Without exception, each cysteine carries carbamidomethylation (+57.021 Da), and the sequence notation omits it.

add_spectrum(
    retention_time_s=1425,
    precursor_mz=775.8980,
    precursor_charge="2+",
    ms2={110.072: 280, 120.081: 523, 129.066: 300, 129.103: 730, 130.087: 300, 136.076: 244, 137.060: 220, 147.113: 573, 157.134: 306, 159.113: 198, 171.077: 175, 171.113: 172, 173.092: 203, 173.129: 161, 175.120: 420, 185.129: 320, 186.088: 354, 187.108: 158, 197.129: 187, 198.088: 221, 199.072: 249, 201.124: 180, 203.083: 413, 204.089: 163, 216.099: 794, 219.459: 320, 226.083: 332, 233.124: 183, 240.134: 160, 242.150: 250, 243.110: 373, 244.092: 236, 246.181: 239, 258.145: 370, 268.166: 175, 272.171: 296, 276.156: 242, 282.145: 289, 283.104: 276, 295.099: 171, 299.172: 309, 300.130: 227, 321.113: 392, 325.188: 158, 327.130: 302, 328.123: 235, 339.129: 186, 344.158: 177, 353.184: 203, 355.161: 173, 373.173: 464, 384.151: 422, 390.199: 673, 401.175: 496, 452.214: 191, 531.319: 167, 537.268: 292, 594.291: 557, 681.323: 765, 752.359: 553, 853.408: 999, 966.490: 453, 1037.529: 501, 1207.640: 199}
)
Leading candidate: TNQGLAITASGFNEK [very high, 99%]
PTMs: none | Formula: C66H107N19O24 | Calculated mass: 1549.7736 Da | Error: +5.0 ppm | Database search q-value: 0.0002 | Source protein: A-factor-processing enzyme (STE23, Q06010)
Fragment matches:
y(1): 147.113
y(2): 276.156
y(3): 390.199
y(4): 537.268
y(5): 594.291
y(6): 681.323
y(7): 752.359
y(8): 853.408
y(9): 966.490
y(10): 1037.529
y(12): 1207.640
b(2): 216.099
b(3): 344.158
b(4): 401.175
y(1)-H2O: 129.103
y(1)-NH3: 130.087
y(2)-H2O: 258.145
y(3)-NH3: 373.173
b(2)-H2O: 198.088
b(2)-NH3: 199.072
b(3)-NH3: 327.130
b(4)-NH3: 384.151
internal-LA-CO: 157.134
internal-GL: 171.113
internal-TA: 173.092
internal-LA: 185.129
internal-QG: 186.088
internal-NE-H2O: 226.083
internal-GLA: 242.150
internal-NQ: 243.110
internal-NE: 244.092
internal-QGL: 299.172
internal-NQG: 300.130
imm F: 120.081

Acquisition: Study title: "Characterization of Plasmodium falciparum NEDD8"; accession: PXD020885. Sample origin: Saccharomyces cerevisiae. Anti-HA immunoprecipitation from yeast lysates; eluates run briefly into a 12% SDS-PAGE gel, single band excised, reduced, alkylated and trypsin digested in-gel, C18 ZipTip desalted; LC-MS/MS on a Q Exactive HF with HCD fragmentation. Sample details: strain: BY4741; material: anti-HA immunoprecipitate of cell lysate; genotype: rub1 deletion expressing HA-tagged P. falciparum NEDD8; treatment: anti-HA immunoprecipitation; medium: YPD; extract: in-gel tryptic digest. Proteolytic enzyme: trypsin. MS2 spectra: HCD, acquired on Q Exactive HF.